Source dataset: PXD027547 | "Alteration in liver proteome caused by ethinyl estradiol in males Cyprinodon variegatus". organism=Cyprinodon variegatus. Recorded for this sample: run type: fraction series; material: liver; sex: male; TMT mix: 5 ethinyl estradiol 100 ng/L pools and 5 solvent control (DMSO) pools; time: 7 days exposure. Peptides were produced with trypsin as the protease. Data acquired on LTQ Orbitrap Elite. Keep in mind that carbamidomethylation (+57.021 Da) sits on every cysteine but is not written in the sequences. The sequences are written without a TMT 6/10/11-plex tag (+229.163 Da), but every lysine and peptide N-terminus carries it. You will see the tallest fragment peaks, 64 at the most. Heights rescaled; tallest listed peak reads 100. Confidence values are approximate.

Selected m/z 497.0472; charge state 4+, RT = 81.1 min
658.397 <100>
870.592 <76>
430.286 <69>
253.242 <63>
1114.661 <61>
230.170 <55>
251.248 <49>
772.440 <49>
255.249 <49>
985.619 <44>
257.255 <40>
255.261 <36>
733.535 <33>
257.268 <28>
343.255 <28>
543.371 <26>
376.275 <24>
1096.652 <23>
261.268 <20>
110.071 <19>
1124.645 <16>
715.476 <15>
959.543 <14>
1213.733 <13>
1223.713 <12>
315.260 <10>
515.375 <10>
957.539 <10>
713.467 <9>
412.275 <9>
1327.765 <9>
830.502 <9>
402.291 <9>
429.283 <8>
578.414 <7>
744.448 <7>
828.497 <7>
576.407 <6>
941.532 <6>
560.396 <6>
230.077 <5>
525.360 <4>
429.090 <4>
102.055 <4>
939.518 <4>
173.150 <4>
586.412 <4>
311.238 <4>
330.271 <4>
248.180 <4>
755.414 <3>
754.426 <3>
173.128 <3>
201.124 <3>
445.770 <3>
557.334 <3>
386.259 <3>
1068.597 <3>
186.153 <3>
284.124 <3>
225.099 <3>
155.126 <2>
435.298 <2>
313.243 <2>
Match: LSIDNVEDHKK (prob. 0.99)
Modified residues: only the fixed ones | Formula: C79[13C]12H152N19[15N]3O26 | Calculated mass: 1984.1562 Da | Explained intensity: 60% | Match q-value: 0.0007 | Protein: Peroxiredoxin-6 (A0A3Q2E494) | Protein positions: 70-80 | Protein's organism: Cyprinodon variegatus | Peptide ends: one end was not made by the enzyme
Peaks accounted for:
y1 376.275
y2 733.535
y3 870.592
y4 985.619
y5 1114.661
y6 1213.733
y7 1327.765
b1 343.255
b2 430.286
b3 543.371
b4 658.397
b5 772.440
y5-H2O 1096.652
b2-H2O 412.275
b3-H2O 525.360
b5-H2O 754.426
b5-NH3 755.414
a1 315.260
a2 402.291
a3 515.375
a5 744.448
internal-SI-CO 173.128
internal-SI 201.124
internal-DN 230.077
Imm-E 102.055
Imm-H 110.071
cleaved tag 230.170